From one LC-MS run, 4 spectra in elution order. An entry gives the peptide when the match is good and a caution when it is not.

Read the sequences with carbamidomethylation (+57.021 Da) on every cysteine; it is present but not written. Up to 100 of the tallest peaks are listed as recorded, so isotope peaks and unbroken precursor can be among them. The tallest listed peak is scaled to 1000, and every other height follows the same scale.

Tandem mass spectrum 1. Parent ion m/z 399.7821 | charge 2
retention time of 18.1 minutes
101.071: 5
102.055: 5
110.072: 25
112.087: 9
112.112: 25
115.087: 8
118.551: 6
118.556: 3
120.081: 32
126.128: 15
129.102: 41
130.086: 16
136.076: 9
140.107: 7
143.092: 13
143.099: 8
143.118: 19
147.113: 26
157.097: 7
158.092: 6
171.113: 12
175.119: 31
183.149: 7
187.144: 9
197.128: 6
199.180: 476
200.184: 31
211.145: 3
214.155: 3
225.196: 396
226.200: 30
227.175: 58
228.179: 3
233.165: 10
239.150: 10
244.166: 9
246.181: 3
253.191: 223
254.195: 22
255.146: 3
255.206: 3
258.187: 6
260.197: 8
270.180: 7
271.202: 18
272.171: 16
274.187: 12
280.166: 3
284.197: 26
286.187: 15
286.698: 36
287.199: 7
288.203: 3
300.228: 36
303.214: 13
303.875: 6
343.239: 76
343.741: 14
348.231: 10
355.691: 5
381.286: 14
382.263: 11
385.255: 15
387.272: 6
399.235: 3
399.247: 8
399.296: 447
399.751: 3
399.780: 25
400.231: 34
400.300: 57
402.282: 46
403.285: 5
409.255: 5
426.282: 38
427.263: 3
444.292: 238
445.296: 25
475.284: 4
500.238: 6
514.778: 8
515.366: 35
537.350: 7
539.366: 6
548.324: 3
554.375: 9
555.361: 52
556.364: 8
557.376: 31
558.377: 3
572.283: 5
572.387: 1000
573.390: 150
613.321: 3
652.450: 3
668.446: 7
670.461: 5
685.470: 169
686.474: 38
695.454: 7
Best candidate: LIGLVRK
ID confidence: 95%
Close rivals: -
Neutral mass: 797.550 Da
Residues whose order the peaks leave open: none
Annotated peaks: {"147.113": "y(1)", "303.214": "y(2)", "402.282": "y(3)", "515.366": "y(4)", "258.187": "y(4) 2+", "572.387": "y(5)", "286.698": "y(5) 2+", "685.470": "y(6)", "343.239": "y(6) 2+", "227.175": "b(2)", "284.197": "b(3)", "652.450": "b(6)", "129.102": "y(1)-H2O", "130.086": "y(1)-NH3", "286.187": "y(2)-NH3", "385.255": "y(3)-NH3", "555.361": "y(5)-NH3", "668.446": "y(6)-NH3", "199.180": "a(2)", "399.780": "precursor 2+", "143.118": "internal IG-CO", "171.113": "internal IG", "270.180": "internal GLV", "426.282": "internal GLVR", "112.087": "imm R-NH3", "200.184": "a(2) isotope", "228.179": "b(2) isotope", "287.199": "y(5) 2+ isotope", "343.741": "y(6) 2+ isotope", "403.285": "y(3) isotope", "556.364": "y(5)-NH3 isotope", "573.390": "y(5) isotope", "686.474": "y(6) isotope"}

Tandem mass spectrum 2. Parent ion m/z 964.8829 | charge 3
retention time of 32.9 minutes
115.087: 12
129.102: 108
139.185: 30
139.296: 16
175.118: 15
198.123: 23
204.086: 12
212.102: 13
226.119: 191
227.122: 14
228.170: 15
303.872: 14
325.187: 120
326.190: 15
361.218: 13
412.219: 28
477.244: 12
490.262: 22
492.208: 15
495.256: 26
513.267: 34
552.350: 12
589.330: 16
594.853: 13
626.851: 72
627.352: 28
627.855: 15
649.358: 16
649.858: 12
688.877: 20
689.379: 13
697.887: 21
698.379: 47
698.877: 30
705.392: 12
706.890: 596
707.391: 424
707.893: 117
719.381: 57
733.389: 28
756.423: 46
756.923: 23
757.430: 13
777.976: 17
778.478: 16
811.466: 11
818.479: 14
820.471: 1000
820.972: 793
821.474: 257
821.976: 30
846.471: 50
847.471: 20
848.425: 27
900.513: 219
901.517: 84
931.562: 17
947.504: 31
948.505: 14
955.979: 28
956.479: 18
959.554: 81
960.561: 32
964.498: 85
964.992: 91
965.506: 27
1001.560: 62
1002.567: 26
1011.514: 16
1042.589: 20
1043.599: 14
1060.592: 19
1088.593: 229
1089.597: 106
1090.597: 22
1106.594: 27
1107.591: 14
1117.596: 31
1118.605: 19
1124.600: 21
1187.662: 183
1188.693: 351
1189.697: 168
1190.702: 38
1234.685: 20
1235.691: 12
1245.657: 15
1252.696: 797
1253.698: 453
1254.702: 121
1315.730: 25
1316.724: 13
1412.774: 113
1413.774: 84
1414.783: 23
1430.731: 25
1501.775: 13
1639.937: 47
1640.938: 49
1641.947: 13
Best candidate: no reliable match
Neutral mass: 2891.627 Da

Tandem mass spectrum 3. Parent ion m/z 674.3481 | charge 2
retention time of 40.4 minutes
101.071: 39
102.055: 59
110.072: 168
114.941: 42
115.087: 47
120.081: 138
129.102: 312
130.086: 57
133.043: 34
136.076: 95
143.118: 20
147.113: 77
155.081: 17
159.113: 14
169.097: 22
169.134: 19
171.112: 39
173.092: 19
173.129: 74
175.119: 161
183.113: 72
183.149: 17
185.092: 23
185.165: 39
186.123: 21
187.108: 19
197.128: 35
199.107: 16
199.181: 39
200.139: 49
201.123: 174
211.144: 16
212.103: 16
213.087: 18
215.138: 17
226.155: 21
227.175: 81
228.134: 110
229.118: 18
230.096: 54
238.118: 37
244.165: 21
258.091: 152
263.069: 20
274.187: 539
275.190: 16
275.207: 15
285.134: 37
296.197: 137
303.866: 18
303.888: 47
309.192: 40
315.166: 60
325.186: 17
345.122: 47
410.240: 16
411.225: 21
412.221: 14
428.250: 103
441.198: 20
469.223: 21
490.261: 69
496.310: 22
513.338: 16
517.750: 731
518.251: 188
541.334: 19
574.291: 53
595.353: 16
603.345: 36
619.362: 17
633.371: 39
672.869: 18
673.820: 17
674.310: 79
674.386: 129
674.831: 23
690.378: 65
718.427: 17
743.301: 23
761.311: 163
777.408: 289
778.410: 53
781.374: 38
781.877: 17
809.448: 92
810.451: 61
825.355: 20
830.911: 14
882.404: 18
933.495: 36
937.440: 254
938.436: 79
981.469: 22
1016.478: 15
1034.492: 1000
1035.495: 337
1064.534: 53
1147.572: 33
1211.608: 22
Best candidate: LSIPCSSITDVR
ID confidence: 98%
Close rivals: -
Neutral mass: 1346.682 Da
Residues whose order the peaks leave open: L1-S2, T9-D10
Annotated peaks: {"175.119": "y(1)", "274.187": "y(2)", "490.261": "y(4)", "603.345": "y(5)", "690.378": "y(6)", "777.408": "y(7)", "937.440": "y(8)", "469.223": "y(8) 2+", "1034.492": "y(9)", "517.750": "y(9) 2+", "1147.572": "y(10)", "574.291": "y(10) 2+", "201.123": "b(2)", "1016.478": "y(9)-H2O", "183.113": "b(2)-H2O", "296.197": "b(3)-H2O", "173.129": "a(2)", "183.149": "internal IP-CO", "197.128": "internal IT-H2O", "211.144": "internal IP", "215.138": "internal IT", "230.096": "internal PC-CO", "258.091": "internal PC", "345.122": "internal PCS", "133.043": "imm C(cam)", "275.190": "y(2) isotope", "518.251": "y(9) 2+ isotope", "778.410": "y(7) isotope", "938.436": "y(8) isotope", "1035.495": "y(9) isotope"}

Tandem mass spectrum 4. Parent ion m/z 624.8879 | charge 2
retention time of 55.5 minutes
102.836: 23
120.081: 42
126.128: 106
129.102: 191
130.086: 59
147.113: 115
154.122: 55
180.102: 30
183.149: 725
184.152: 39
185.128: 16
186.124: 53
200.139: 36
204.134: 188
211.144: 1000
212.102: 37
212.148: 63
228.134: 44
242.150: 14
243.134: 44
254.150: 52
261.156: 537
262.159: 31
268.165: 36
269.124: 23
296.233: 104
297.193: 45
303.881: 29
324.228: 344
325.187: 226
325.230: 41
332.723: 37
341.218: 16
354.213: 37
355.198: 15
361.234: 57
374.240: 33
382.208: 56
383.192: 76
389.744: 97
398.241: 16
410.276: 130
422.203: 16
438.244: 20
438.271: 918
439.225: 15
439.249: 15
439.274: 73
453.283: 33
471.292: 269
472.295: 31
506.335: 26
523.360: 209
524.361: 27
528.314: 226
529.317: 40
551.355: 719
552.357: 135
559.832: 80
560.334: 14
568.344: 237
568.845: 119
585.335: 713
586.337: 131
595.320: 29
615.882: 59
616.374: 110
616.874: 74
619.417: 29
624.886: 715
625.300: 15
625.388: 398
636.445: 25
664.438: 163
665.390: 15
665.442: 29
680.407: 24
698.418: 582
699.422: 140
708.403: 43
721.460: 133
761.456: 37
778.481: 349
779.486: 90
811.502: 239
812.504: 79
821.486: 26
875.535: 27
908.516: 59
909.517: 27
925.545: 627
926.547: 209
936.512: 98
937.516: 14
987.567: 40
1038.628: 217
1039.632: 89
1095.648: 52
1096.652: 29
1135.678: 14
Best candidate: no peptide assigned
Neutral mass: 1247.761 Da

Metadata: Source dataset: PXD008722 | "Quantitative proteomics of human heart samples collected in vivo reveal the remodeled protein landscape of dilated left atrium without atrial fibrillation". Sample species: Homo sapiens. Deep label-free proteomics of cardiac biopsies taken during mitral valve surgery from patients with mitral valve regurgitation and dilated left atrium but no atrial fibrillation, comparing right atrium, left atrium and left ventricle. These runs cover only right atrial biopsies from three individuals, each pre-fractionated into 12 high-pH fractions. Experimental condition: material: right atrium biopsy; clinical group: mitral valve regurgitation; fraction: 7. Digestion of the proteins employed trypsin. Recorded with HCD fragmentation (instrument: Q Exactive).